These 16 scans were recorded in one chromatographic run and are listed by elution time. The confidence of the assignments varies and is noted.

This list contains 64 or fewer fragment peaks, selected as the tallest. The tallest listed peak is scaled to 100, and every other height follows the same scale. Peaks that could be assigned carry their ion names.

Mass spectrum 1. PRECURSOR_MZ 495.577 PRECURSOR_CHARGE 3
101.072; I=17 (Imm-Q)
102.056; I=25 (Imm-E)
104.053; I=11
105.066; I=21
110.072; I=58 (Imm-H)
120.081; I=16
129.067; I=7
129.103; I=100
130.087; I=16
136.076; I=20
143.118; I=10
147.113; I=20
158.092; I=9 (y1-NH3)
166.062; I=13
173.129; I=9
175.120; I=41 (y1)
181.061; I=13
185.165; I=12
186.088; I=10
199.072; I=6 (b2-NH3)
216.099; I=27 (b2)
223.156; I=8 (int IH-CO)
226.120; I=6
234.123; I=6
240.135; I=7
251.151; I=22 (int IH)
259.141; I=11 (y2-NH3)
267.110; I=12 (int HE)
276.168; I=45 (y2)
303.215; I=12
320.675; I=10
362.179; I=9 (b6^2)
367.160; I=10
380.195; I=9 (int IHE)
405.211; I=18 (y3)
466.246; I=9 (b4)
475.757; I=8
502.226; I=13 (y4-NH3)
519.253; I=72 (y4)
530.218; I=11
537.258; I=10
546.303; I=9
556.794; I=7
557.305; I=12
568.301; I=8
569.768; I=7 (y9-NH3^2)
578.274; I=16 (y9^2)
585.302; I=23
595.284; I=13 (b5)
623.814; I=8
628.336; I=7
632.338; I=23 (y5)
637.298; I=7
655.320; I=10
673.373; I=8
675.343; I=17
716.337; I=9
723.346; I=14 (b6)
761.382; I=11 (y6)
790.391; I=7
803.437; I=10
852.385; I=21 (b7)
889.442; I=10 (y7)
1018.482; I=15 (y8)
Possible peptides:
#1 SQIHEQELNETR isolated at M+1, 0.99
Cleavages seen: 10 of 11 | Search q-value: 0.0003

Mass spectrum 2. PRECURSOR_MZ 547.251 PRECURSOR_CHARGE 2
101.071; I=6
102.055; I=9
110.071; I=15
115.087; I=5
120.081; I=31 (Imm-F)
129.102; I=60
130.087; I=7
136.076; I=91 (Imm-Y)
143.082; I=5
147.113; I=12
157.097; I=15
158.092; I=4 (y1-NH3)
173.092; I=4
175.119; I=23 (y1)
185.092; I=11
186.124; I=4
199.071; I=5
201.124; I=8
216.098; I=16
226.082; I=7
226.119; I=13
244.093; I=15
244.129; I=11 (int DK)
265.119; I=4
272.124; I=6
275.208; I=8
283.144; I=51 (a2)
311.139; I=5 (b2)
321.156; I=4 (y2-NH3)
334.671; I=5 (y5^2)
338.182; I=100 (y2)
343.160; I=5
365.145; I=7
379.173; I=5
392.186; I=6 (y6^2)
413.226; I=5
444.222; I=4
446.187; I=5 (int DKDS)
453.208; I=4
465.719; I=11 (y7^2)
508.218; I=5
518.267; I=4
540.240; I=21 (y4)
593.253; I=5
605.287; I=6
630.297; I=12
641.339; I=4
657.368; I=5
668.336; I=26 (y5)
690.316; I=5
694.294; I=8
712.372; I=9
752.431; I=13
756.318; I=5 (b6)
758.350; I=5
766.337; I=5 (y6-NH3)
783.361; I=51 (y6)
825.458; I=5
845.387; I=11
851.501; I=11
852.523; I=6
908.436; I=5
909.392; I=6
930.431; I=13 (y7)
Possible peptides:
#1 YFDKDSYR, 0.95
Cleavages seen: 6 of 7 | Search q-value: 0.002

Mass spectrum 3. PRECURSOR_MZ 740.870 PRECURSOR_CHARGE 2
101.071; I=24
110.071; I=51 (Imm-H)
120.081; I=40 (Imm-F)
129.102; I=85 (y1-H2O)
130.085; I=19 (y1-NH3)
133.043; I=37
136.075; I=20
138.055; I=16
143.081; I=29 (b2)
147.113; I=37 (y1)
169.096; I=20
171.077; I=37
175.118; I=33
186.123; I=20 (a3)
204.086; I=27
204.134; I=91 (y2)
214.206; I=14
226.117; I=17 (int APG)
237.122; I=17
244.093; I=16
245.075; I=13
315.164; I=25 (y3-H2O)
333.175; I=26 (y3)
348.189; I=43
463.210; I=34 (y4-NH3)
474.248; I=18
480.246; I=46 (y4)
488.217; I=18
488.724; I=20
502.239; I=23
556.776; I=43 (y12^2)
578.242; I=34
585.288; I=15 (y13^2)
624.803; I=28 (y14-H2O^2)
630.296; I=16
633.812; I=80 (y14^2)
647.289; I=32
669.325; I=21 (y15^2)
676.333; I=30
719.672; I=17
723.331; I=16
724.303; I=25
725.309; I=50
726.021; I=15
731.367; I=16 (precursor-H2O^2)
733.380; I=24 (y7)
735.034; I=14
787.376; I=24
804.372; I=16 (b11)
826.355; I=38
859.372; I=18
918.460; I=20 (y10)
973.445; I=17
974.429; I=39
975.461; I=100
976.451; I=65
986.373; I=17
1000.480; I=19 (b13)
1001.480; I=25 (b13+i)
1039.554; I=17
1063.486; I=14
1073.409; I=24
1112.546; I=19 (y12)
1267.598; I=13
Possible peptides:
#1 AAAPGHGGGAGPVFEGK isolated at M+1, 0.99
Cleavages seen: 11 of 16 | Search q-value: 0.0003

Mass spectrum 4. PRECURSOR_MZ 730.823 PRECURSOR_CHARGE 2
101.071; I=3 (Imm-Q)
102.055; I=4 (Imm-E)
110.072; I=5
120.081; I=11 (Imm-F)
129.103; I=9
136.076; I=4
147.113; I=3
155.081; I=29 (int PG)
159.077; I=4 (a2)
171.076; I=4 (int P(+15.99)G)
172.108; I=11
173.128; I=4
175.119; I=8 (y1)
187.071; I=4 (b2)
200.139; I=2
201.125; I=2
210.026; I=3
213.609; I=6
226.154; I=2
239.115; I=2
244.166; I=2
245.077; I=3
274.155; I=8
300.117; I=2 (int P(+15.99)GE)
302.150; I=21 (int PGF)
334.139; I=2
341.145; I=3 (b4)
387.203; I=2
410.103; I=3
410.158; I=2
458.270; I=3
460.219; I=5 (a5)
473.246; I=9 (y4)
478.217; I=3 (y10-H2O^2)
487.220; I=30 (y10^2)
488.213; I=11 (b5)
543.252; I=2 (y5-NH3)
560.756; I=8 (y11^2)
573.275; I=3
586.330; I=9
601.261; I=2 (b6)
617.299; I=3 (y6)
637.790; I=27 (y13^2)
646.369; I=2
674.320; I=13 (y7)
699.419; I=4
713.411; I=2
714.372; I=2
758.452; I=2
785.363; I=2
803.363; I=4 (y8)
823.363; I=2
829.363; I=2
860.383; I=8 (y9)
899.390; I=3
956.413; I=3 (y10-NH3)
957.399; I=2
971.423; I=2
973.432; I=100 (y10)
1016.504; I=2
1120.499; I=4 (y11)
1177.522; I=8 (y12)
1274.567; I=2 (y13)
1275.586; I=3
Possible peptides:
#1 GEPGFP(+15.99)GEGGSP(+15.99)GQR, 0.75
#2 another sequence or form, 0.25

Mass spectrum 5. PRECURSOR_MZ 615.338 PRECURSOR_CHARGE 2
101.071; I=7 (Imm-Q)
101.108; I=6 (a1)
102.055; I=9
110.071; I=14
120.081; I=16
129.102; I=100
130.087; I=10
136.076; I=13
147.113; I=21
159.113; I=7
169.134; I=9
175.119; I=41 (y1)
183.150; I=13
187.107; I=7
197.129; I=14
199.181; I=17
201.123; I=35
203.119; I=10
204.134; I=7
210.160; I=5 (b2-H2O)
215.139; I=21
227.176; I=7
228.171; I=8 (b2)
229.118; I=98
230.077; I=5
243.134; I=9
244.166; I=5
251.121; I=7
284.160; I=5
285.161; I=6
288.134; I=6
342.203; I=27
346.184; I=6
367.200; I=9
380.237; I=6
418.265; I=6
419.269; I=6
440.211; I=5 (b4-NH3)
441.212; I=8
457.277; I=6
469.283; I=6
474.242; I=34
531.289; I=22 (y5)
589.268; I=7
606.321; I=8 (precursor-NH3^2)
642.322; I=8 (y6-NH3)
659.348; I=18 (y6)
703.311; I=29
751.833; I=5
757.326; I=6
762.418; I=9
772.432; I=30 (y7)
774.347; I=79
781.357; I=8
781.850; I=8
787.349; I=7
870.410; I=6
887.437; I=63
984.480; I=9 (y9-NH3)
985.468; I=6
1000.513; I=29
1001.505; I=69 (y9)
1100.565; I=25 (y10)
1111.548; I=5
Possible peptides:
#1 KVNDLQGALDR isolated at M+1, 0.99
Cleavages seen: 6 of 10 | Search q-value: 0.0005

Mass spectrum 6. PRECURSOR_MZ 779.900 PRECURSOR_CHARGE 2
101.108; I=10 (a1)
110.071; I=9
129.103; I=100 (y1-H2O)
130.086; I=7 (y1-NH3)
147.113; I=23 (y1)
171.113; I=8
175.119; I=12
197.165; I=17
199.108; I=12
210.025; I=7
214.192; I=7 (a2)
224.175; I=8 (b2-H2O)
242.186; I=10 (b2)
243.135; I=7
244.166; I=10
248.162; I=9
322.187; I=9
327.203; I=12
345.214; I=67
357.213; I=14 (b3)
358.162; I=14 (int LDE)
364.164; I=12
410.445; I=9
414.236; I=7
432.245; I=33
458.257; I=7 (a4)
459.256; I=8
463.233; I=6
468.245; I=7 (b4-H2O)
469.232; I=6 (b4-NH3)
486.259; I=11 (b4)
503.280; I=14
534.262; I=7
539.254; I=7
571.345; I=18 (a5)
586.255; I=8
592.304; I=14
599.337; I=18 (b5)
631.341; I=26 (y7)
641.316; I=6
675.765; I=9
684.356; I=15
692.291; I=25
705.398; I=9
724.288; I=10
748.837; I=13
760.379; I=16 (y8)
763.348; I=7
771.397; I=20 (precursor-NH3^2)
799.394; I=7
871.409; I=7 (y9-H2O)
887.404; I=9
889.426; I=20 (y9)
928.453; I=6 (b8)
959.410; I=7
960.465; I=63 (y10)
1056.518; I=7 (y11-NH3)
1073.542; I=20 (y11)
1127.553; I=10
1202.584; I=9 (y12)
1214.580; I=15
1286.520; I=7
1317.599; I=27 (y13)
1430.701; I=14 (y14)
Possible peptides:
#1 KLDEIAEEAAASP(+15.99)AK, 0.70
#2 another sequence or form, 0.30

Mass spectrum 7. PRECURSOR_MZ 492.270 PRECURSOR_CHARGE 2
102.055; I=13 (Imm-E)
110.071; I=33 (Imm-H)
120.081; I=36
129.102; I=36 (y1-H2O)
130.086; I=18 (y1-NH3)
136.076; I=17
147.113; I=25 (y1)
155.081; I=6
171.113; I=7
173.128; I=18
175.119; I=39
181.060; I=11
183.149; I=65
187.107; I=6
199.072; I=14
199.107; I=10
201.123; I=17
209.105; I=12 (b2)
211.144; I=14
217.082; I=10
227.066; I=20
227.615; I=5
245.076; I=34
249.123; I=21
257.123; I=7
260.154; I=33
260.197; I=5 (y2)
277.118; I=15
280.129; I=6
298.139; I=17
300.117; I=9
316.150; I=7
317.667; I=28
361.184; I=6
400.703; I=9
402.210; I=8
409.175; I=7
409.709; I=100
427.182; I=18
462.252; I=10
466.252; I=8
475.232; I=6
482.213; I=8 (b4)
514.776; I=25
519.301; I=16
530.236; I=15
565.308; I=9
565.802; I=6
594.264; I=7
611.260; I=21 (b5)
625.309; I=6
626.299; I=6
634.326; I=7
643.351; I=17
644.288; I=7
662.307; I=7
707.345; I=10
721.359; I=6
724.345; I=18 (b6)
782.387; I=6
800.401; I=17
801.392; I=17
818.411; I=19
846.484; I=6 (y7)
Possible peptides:
#1 HAC(+57.02)IELIK, 0.85
#2 another sequence or form, 0.15
Cleavages seen: 6 of 7 | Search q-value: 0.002

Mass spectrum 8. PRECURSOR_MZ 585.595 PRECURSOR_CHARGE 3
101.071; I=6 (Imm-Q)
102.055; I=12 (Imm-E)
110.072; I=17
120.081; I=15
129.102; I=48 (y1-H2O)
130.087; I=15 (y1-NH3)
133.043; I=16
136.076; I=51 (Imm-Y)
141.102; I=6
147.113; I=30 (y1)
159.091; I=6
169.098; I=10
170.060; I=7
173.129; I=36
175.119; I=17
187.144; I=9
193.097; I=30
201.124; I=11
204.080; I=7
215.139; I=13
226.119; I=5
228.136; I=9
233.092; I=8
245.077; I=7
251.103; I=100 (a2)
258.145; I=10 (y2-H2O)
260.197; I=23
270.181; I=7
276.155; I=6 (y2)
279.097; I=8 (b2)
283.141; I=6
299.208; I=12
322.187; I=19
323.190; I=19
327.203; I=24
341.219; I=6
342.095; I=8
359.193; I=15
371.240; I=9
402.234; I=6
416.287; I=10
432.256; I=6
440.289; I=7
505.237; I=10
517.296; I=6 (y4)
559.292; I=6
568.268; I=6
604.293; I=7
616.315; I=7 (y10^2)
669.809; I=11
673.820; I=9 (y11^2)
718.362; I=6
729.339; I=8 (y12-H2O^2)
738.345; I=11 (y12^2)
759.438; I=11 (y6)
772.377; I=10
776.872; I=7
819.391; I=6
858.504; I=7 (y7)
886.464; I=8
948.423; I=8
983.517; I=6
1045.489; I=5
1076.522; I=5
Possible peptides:
#1 DYEDDEEVNKQLEK isolated at M+1, 0.99
Cleavages seen: 8 of 13 | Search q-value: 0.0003

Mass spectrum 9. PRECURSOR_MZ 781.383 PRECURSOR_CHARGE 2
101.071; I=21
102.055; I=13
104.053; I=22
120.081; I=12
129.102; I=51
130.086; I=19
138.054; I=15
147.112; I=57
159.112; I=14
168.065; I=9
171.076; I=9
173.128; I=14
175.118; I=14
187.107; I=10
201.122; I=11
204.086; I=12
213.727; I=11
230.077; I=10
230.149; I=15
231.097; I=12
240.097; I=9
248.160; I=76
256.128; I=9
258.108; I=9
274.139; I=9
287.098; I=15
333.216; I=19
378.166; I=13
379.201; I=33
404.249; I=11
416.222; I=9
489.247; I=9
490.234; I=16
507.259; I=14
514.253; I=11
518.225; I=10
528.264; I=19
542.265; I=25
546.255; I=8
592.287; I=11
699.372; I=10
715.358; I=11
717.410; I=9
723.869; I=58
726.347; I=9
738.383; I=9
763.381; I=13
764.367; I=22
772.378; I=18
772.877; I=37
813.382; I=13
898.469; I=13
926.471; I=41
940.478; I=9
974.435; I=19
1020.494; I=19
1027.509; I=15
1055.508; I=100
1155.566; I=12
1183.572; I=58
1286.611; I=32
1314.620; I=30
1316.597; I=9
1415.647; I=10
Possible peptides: no confident match

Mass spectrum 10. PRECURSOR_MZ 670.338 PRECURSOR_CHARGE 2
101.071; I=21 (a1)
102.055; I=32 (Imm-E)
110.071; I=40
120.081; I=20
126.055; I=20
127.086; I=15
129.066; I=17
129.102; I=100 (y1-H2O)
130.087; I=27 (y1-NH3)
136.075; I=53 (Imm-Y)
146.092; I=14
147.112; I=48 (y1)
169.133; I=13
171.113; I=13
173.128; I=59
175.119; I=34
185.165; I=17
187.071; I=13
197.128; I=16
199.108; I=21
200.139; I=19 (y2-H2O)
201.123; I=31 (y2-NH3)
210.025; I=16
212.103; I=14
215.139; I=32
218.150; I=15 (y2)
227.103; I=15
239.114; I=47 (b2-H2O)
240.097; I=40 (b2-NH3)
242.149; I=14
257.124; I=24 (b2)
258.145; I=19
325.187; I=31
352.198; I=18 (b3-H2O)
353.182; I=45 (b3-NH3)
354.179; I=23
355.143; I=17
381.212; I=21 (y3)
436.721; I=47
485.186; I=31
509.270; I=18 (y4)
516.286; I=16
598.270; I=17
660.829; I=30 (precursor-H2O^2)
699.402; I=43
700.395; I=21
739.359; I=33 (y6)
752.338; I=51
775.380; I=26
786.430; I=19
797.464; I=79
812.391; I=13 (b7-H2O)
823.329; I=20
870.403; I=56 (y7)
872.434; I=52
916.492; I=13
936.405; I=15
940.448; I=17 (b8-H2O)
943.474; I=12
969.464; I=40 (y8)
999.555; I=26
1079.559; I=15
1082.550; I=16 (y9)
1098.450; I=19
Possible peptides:
#1 QQIVMTEQYAK isolated at M+1, 0.99
Cleavages seen: 8 of 10 | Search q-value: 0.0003

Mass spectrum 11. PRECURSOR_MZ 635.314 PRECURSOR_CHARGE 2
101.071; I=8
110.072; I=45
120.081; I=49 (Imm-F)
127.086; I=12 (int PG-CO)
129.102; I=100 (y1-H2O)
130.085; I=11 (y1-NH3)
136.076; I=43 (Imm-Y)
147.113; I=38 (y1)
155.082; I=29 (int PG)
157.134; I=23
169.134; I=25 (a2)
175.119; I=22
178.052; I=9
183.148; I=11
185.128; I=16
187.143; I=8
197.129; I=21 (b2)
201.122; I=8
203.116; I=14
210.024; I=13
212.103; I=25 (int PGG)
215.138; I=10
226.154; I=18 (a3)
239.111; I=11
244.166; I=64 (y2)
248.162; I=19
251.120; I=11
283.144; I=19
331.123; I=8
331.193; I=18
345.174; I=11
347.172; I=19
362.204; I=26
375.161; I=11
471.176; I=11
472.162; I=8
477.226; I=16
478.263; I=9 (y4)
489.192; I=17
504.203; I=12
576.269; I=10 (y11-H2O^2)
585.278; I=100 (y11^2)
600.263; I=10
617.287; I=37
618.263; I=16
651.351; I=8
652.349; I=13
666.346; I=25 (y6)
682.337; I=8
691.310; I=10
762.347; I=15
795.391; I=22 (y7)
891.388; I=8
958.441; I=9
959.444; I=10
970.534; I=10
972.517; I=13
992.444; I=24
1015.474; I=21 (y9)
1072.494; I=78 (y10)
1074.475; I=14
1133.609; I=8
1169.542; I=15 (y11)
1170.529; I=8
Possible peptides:
#1 VPGGYESTFSPK isolated at M+1, 0.99
Cleavages seen: 8 of 11 | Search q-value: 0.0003

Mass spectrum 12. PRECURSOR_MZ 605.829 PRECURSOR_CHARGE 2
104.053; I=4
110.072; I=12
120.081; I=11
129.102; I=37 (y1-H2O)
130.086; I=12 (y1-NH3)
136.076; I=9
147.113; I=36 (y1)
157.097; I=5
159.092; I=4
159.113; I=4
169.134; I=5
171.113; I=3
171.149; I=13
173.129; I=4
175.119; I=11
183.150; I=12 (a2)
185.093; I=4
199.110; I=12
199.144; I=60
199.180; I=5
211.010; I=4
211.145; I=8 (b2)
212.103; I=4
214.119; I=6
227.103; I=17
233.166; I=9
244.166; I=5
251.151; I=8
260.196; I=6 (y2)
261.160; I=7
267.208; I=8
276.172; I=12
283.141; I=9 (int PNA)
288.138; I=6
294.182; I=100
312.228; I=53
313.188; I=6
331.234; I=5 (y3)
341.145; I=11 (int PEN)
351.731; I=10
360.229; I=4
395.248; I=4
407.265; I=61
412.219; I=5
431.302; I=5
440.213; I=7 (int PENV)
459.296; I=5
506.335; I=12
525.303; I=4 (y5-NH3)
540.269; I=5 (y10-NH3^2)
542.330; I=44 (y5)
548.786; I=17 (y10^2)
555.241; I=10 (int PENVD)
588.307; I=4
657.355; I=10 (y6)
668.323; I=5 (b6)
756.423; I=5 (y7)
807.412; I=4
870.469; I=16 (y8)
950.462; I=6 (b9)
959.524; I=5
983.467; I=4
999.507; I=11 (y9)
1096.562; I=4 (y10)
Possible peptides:
#1 LPENVDPNALK isolated at M+1, 0.99
Cleavages seen: 9 of 10 | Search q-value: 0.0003

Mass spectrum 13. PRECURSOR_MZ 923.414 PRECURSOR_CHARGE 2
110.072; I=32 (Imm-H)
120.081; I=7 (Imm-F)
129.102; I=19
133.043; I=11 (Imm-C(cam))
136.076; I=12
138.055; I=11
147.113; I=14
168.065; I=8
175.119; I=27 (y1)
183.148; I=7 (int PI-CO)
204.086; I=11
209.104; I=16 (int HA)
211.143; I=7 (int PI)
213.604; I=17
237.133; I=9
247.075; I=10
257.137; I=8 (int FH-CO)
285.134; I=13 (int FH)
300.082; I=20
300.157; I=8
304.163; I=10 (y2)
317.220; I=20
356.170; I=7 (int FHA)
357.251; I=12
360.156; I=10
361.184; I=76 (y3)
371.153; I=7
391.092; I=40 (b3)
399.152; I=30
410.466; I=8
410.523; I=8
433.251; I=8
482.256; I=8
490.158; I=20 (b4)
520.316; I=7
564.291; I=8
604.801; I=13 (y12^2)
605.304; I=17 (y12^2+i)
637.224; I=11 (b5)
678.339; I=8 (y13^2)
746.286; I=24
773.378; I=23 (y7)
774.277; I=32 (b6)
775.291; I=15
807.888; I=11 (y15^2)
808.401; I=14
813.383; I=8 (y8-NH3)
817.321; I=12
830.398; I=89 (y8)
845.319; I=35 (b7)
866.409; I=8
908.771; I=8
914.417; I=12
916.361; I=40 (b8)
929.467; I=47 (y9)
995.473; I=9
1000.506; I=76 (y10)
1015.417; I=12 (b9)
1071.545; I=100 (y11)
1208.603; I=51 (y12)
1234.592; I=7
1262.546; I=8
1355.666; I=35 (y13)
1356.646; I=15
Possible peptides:
#1 DDC(+57.02)VFHAAVGPISDGER isolated at M+1, 0.99
Cleavages seen: 12 of 16 | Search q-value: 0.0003

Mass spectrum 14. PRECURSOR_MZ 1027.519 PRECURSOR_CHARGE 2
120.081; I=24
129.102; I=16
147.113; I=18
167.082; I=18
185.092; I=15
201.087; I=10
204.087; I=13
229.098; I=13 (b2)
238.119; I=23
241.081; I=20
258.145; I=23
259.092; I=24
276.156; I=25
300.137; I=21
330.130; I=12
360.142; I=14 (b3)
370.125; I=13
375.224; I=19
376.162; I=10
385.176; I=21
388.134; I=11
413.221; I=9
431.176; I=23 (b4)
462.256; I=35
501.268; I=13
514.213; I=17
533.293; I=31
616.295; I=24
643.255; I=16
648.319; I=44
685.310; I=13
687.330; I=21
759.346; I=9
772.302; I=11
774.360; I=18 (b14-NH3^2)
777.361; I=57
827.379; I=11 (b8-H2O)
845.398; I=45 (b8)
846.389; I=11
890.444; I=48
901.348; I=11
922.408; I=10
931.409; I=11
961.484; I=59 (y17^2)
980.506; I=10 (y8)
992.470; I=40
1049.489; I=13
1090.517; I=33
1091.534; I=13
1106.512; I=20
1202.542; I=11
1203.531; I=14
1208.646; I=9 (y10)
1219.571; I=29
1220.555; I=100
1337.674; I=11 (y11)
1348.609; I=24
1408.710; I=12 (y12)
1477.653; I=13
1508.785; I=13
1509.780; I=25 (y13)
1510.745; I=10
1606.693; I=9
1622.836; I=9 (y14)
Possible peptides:
#1 MPMAITAEN(+0.98)LAEKYNISR isolated at M+1, 0.45
#2 another sequence or form, 0.55

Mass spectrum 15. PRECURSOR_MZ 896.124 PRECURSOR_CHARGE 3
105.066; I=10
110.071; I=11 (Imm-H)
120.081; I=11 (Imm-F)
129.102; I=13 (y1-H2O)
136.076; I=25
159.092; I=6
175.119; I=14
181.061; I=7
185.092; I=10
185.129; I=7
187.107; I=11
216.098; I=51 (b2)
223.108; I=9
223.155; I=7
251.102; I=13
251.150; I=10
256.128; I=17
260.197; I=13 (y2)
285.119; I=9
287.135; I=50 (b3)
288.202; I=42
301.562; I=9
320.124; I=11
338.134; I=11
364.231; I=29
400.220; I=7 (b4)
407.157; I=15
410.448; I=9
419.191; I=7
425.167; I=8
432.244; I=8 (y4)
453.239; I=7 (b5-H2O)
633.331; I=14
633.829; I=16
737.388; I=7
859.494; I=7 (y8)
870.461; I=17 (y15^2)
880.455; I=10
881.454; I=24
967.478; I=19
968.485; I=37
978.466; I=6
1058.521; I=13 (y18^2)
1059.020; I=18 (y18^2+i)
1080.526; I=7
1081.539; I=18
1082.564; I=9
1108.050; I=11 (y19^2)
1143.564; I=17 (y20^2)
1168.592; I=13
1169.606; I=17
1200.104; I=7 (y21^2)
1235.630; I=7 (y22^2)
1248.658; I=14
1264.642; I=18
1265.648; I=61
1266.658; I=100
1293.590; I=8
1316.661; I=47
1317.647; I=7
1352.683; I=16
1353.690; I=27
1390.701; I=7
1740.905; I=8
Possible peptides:
#1 SQALAVTC(+57.02)DPEHKFELSVQLGDLK isolated at M+1, 0.90
Cleavages seen: 9 of 23 | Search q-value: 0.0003

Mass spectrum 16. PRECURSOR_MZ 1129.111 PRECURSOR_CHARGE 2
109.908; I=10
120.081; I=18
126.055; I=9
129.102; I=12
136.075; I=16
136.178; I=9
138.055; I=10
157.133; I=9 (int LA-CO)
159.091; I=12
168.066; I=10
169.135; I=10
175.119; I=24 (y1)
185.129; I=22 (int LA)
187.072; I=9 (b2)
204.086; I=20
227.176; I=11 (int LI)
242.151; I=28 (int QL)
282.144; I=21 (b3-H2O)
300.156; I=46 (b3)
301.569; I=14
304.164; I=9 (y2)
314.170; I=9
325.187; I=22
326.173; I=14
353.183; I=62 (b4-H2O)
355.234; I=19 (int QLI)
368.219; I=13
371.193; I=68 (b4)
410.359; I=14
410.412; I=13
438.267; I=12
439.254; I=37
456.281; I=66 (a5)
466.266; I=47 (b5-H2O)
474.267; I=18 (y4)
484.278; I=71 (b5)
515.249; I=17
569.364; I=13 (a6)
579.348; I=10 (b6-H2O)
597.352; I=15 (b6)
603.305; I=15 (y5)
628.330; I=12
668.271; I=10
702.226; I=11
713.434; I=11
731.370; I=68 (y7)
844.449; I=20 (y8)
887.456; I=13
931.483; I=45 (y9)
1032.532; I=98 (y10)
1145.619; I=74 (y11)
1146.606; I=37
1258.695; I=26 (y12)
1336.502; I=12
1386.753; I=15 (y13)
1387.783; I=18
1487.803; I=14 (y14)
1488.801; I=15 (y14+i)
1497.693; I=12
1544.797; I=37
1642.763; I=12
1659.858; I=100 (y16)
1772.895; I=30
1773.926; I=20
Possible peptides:
#1 EGLALIN(+0.98)GTQLITSLGAEAVER isolated at M+1, 0.90
Cleavages seen: 17 of 21

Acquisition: Sample organism: Dreissena rostriformis bugensis. Quagga mussels (Dreissena bugensis) were exposed for nine days to microplastic particles of polyamide, polyethylene terephthalate, polystyrene or polylactic acid, or to ground mussel shell as a natural particle control. Behaviour, antioxidant enzyme activity and the digestive gland proteome were compared between exposure groups. Conditions of this sample: material: digestive gland. Digestion was done with trypsin. Instrument for these spectra: Q Exactive HF-X.